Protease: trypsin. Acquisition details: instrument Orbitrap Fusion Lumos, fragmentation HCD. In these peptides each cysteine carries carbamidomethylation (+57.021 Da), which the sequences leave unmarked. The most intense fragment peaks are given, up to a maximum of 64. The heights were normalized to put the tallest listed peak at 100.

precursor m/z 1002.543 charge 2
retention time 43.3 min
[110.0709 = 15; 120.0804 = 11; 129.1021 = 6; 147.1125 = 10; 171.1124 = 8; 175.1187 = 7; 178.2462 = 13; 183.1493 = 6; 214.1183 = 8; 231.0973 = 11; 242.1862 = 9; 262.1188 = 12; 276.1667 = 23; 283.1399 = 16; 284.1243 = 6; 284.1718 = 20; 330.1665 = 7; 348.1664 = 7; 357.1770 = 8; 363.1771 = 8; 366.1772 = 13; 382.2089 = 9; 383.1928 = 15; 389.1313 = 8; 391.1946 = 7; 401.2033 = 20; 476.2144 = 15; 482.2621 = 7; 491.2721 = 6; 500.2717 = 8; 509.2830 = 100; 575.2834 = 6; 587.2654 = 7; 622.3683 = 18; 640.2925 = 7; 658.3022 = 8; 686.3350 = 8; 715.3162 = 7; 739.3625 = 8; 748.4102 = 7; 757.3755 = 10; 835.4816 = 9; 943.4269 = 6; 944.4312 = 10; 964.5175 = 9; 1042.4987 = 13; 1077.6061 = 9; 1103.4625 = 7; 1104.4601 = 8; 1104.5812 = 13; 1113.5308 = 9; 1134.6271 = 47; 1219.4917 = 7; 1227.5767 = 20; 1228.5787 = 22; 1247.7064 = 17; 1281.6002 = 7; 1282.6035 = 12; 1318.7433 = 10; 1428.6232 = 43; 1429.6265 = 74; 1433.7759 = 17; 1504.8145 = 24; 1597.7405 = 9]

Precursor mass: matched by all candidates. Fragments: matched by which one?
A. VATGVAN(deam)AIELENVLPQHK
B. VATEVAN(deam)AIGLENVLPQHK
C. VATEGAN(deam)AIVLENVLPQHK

Answer: B

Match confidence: confident
Peak identities:
imm H 110.07
y1-H2O 129.10
y1 147.11
b2 171.11
int. NV 214.12
int. TE 231.10
y2 284.17
int. TEV 330.17
int. LEN 357.18
int. PQH 363.18
b4-H2O 383.19
b4 401.20
b5-H2O 482.26
y4-H2O 491.27
b5 500.27
y4 509.28
y5 622.37
b7 686.34
b8-H2O 739.36
b8 757.38
y7 835.48
y8 964.52
y9 1077.61
y10 1134.63
y11 1247.71
y12 1318.74
y13 1433.78
y14 1504.81